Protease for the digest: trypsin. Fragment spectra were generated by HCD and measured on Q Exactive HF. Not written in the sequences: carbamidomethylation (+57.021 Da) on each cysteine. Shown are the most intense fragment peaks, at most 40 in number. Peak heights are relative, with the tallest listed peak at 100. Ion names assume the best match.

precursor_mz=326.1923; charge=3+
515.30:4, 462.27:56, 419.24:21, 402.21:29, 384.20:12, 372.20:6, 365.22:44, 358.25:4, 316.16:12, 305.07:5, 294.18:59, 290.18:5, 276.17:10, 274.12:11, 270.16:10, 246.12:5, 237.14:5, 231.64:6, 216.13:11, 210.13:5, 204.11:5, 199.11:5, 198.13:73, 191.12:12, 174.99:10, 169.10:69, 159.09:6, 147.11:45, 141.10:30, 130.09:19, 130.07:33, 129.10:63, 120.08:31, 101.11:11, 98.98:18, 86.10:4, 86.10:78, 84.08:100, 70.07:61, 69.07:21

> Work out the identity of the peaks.
147.11 -> y(1); 294.18 -> y(2); 365.22 -> y(3); 462.27 -> y(4); 231.64 -> y(4) 2+; 216.13 -> b(2); 402.21 -> b(3); 515.30 -> b(4); 129.10 -> y(1)-H2O; 130.09 -> y(1)-NH3; 276.17 -> y(2)-H2O; 199.11 -> b(2)-NH3; 384.20 -> b(3)-H2O; 101.11 -> a(1); 141.10 -> int. PA-CO; 169.10 -> int. PA; 246.12 -> int. SW-CO; 274.12 -> int. SW; 316.16 -> int. PAF; 70.07 -> immonium P; 84.08 -> immonium K-NH3; 86.10 -> immonium L/I; 120.08 -> immonium F; 159.09 -> immonium W

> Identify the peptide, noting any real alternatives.
KSWIPAFK
P(correct): 0.99

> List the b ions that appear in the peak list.
b2, b3 and b4.

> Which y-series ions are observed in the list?
y1, y2, y3 and y4.

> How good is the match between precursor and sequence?
We calculate m/z 326.1920, so the error is +0.9 ppm.